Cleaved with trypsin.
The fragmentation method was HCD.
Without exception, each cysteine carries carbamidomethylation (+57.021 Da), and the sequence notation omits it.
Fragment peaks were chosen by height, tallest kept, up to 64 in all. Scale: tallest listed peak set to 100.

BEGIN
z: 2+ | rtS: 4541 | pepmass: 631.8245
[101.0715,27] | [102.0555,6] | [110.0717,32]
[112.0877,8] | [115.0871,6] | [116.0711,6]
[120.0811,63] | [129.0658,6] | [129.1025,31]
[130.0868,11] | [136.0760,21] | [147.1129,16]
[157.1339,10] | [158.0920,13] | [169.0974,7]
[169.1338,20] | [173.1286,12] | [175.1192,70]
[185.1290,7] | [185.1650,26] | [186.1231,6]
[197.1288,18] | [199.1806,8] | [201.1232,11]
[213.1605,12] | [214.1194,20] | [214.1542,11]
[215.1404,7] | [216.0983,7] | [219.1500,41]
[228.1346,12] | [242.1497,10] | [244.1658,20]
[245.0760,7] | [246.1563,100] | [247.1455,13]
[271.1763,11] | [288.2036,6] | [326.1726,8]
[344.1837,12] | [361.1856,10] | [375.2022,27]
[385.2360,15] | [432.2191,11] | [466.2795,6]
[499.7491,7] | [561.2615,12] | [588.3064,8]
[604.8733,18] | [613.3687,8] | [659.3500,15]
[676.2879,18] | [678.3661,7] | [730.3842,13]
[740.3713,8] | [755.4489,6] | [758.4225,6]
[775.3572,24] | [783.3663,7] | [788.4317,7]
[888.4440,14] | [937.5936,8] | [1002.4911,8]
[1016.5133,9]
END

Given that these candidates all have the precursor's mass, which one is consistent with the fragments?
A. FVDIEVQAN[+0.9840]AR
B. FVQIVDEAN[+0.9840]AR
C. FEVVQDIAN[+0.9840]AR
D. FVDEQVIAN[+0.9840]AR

Choice B, FVQIVDEAN[+0.9840]AR. In terms of matched b and y ions, the counts are 7 for A, 11 for B, 4 for C and 6 for D.

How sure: 99%
Peak annotations: imm. Q at 101.0715, imm. E at 102.0555, imm. R-NH3 at 112.0877, imm. F at 120.0811, y1-NH3 at 158.0920, y1 at 175.1192, IV-CO internal at 185.1650, IV internal at 213.1605, QI-CO internal at 214.1542, a2 at 219.1500, VQ internal at 228.1346, QI internal at 242.1497, DE internal at 245.0760, y2 at 246.1563, b2 at 247.1455, y3 at 361.1856, b3 at 375.2022, y4 at 432.2191, y9-H2O^2+ at 499.7491, y5 at 561.2615, y6 at 676.2879, y7 at 775.3572, y8 at 888.4440, y9 at 1016.5133